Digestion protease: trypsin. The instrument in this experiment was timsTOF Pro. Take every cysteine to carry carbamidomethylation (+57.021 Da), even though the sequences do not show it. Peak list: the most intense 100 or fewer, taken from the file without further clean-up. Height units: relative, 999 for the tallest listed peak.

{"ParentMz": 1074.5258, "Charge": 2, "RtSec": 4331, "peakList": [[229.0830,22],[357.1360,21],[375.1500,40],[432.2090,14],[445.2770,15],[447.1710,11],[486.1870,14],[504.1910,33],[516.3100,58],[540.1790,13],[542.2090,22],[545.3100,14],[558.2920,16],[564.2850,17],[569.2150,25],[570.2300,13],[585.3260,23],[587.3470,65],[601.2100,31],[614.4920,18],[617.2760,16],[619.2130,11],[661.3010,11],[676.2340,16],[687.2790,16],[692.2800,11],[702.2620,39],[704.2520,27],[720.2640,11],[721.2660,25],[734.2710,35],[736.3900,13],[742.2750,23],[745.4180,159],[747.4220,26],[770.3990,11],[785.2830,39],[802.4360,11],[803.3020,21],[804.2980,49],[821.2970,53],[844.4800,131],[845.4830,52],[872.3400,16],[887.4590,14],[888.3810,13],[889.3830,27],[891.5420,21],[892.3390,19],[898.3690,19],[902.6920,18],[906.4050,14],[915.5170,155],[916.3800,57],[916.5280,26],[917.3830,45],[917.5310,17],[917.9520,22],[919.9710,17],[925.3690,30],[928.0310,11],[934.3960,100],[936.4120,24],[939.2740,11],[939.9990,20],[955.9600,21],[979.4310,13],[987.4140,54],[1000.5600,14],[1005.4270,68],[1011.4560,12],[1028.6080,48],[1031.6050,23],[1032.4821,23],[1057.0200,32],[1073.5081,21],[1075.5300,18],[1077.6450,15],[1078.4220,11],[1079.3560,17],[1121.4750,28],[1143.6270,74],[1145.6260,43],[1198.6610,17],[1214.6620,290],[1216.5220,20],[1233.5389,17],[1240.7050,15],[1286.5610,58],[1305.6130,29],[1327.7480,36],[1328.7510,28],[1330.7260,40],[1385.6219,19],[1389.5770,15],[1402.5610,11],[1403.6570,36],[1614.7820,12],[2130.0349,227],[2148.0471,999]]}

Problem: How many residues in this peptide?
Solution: 22 residues long.

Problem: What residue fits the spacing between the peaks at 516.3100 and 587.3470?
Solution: A residue mass of 71.0371, that of alanine (A), matches the observed gap of 71.0370.

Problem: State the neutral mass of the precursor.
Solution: (m/z − 1.00728) × 2 = 2147.037 Da.

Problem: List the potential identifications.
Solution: SGETEDTTIADLAVGTAAGQIK
Reliability: confident, 99%
Competing matches: none in contention

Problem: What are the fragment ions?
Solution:
2148.0471: precursor
1214.6620: y13
745.4180: y8
915.5170: y10
844.4800: y9
934.3960: b9
1143.6270: y12
1005.4270: b10
587.3470: y6
1286.5610: b13-H2O
516.3100: y5
916.3800: b9-H2O
987.4140: b10-H2O
821.2970: b8
845.4830: y9 isotope
1028.6080: y11
917.3830: b9-H2O isotope
375.1500: b4
702.2620: b7-H2O
1403.6570: b14
1327.7480: y14
504.1910: b5
601.2100: b6-H2O
1328.7510: y14 isotope
916.5280: y10 isotope
357.1360: b4-H2O
803.3020: b8-H2O
1385.6219: b14-H2O
917.5310: y10 2nd isotope
1233.5389: b12
445.2770: y4
887.4590: y18++
486.1870: b5-H2O
906.4050: a9
447.1710: internal TEDT
720.2640: b7
619.2130: b6

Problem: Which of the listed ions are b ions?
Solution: b4, b5, b6, b7, b8, b9, b10, b12 and b14.

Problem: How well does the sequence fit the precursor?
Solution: The calculated m/z equals 1074.5370; accordingly, the error equals -10.4 ppm.